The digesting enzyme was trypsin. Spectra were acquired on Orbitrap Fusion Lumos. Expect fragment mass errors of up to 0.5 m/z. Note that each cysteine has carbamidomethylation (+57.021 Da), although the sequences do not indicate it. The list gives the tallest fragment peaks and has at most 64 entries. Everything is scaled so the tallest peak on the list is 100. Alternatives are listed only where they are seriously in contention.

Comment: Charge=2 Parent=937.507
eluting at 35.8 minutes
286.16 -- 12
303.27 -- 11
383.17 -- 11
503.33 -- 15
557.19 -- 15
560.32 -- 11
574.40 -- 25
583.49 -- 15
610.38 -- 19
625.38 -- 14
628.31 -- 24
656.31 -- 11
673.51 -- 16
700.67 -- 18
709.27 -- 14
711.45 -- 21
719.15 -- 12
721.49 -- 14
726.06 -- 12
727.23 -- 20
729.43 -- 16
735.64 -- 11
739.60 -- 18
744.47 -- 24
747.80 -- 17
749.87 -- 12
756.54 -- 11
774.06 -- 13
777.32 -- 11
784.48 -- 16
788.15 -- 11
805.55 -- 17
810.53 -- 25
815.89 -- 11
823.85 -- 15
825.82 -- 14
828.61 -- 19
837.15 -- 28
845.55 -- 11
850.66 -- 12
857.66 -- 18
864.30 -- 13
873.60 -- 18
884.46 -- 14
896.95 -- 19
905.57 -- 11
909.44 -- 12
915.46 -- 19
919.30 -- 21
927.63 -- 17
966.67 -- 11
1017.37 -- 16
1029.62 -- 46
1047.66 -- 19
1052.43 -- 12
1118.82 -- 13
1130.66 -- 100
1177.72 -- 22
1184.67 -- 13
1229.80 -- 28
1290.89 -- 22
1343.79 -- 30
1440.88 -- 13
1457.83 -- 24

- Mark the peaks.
  303.27 = y3, 503.33 = y5, 574.40 = y6, 673.51 = y7, 857.66 = y9, 1029.62 = y11, 1130.66 = y12, 1229.80 = y13, 1343.79 = y14, 1457.83 = y15, 729.43 = y15++, 286.16 = b3, 1017.37 = b10, 628.31 = b6-NH3, 884.46 = b9-H2O, 1184.67 = b12-NH3, 744.47 = y8 or b7, 845.55 = b8 or y17++

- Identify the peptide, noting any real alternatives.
  IATMNNVTGDLAVATVVGK (0.99)

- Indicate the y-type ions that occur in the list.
  y3, y5, y6, y7, y9, y11, y12, y13, y14 and y15.

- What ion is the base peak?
  The ion y12 gives the peak at m/z 1130.66; it corresponds to the last 12 residues (TGDLAVATVVGK), charge 1+.

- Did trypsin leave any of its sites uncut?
  It has none.